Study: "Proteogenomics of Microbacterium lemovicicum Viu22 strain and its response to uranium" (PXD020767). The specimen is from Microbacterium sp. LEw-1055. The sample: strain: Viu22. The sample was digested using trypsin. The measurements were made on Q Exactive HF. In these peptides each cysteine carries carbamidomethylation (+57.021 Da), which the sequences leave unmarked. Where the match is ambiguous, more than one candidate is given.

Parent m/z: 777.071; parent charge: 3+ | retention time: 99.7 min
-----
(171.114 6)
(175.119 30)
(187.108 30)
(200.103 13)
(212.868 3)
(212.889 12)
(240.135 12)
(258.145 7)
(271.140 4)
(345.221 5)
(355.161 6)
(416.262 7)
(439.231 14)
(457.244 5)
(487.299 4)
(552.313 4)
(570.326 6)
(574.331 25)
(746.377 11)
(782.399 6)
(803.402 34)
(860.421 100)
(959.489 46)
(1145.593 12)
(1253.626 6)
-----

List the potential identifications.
{"SVAQALTEVDGLSVVGGGDSAAAVR": "99%"}

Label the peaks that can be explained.
internal VA 171.114, y1 175.119, b2 187.108, internal AQ 200.103, b3-18 240.135, b3 258.145, internal AQA 271.140, y3 345.221, y4 416.262, b5-18 439.231, b5 457.244, y5 487.299, b6-18 552.313, b6 570.326, y6 574.331, y8 746.377, b8-18 782.399, y9 803.402, y10 860.421, y11 959.489, y13 1145.593